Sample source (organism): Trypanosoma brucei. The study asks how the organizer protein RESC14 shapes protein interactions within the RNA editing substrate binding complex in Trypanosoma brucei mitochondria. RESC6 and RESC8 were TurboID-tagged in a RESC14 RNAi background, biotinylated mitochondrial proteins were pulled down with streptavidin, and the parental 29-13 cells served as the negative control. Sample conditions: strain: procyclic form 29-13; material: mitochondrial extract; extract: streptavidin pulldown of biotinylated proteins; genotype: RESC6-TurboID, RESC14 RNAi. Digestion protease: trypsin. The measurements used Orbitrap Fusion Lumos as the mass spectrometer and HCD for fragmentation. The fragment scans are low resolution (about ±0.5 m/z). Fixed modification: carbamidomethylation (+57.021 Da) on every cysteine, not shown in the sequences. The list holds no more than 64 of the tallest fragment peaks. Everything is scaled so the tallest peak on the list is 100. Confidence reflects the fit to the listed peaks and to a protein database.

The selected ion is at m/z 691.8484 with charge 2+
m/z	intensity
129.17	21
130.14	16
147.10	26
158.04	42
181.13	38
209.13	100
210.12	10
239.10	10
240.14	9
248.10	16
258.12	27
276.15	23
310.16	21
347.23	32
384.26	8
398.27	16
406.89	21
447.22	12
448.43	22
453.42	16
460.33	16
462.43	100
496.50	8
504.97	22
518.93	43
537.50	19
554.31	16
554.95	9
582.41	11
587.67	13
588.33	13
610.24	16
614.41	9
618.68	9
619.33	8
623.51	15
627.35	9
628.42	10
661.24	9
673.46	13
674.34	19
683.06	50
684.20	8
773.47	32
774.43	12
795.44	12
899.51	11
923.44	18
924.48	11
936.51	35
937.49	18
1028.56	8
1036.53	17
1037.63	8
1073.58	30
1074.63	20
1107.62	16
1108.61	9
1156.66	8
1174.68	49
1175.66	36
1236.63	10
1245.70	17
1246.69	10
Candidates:
1. HATHYGQQLAEK - 0.99
Precursor mass error: +6.1 ppm; Backbone bonds with an ion: 10 of 11; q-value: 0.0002; Source protein: Phosphoenolpyruvate carboxykinase (ATP), glycosomal (P13735); Protein positions: 391-402; Protein's organism: Trypanosoma brucei; Precursor neutral mass: 1381.682 Da
Fragment annotation:
m/z 129.17: y1-H2O
m/z 147.10: y1
m/z 181.13: a2
m/z 209.13: b2
m/z 276.15: y2
m/z 310.16: b3
m/z 347.23: y3
m/z 398.27: b7^2
m/z 447.22: b4
m/z 460.33: y4
m/z 462.43: b8^2
m/z 518.93: b9^2
m/z 537.50: y9^2
m/z 554.31: b10^2
m/z 582.41: a5
m/z 588.33: y5
m/z 610.24: b5
m/z 623.51: y11^2
m/z 683.06: prec-H2O^2
m/z 773.47: y7
m/z 774.43: y7 13C
m/z 795.44: b7
m/z 923.44: b8
m/z 924.48: b8 13C
m/z 936.51: y8
m/z 937.49: y8 13C
m/z 1036.53: b9
m/z 1037.63: b9 13C
m/z 1073.58: y9
m/z 1074.63: y9 13C
m/z 1107.62: b10
m/z 1108.61: b10 13C
m/z 1156.66: y10-H2O
m/z 1174.68: y10
m/z 1175.66: y10 13C
m/z 1236.63: b11
m/z 1245.70: y11
m/z 1246.69: y11 13C